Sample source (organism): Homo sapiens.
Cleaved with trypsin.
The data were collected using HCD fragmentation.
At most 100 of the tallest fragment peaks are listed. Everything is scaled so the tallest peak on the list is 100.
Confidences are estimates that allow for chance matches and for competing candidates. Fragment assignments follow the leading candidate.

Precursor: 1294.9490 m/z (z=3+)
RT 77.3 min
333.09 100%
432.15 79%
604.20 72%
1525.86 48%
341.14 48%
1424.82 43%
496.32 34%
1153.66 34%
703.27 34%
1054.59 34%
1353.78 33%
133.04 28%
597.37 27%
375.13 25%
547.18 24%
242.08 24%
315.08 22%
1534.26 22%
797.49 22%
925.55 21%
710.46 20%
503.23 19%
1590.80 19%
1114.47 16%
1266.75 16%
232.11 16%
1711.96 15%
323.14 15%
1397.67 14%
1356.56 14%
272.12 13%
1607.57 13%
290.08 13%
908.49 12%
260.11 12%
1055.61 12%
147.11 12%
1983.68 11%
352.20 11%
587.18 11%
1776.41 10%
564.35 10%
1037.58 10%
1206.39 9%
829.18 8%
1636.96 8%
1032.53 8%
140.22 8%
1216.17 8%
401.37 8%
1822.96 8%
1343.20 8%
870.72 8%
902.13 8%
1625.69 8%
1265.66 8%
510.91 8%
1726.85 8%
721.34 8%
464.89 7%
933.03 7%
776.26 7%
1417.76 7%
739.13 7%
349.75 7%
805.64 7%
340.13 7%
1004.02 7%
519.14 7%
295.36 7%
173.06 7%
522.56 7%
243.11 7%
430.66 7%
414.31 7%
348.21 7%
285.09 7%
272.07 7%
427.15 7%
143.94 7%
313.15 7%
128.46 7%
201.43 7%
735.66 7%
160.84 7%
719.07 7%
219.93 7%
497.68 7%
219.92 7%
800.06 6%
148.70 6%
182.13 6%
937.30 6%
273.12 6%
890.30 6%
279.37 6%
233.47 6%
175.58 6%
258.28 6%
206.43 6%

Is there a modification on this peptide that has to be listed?
Yes. Modification list: carbamylation on the N-terminus and carbamidomethylation on C2.

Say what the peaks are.
147.11 (y1+), 496.32 (y4+), 597.37 (y5+), 710.46 (y6+), 797.49 (y7+), 925.55 (y8+), 1054.59 (y9+), 1153.66 (y10+), 1266.75 (y11+), 1353.78 (y12+), 1424.82 (y13+), 1525.86 (y14+), 1711.96 (y15+), 1534.26 (y27++), 1590.80 (y28++), 173.06 (b1+), 333.09 (b2+), 432.15 (b3+), 547.18 (b4+), 604.20 (b5+), 703.27 (b6+), 1037.58 (y9-NH3+), 1822.96 (y16-NH3+), 315.08 (b2-H2O+), 232.11 (internal C[Carbamidomethyl]V-CO), 243.11 (internal NQ), 260.11 (internal C[Carbamidomethyl]V), 272.12 (internal VDG), 352.20 (internal LTH), 375.13 (internal C[Carbamidomethyl]VD), 133.04 (imm C(cam))

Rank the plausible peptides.
[Carbamyl]-EC[Carbamidomethyl]VDGVLGGEDYNHNNINQWTASIVEQSLTHLVK
ID confidence: firm, 99%

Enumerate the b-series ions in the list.
b1, b2, b3, b4, b5 and b6.

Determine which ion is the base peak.
mz=333.09; ion=b2+; description=the first 2 residues (EC), charge 1+